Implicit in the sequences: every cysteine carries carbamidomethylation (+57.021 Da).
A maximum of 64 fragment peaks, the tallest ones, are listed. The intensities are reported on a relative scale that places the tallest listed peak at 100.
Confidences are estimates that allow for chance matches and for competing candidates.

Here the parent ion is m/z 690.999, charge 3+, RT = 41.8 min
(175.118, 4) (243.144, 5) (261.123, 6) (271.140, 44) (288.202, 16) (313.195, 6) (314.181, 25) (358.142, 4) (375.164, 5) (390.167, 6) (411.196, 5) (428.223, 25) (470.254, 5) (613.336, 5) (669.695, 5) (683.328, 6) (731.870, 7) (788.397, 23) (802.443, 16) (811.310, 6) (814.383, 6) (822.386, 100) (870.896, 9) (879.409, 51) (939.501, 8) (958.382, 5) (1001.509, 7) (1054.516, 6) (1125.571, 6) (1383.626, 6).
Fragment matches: 175.118 is y1 | 288.202 is y2 | 802.443 is y7 | 939.501 is y8 | 470.254 is y8(2+) | 1054.516 is y9 | 1125.571 is y10 | 1383.626 is y12 | 822.386 is y14(2+) | 879.409 is y15(2+) | 314.181 is b2 | 428.223 is b3 | 683.328 is y12-H2O(2+) | 870.896 is y15-NH3(2+) | 411.196 is b3-NH3 | 261.123 is internal PY | 375.164 is internal NPY | 390.167 is internal PYE
Proposed peptides: {"AK[GG]NPYEEADHNSLAEIR": 0.99}
Theoretical neutral mass: 2069.9766 Da
Matched intensity: 71%
Cleavages seen: 9 of 16
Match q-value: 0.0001
Protein's organism: Mus musculus
Precursor neutral mass: 2069.975 Da

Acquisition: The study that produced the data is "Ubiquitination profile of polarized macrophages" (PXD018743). Sample from Mus musculus. Peptides were produced with trypsin as the protease. Measured on Q Exactive (HCD).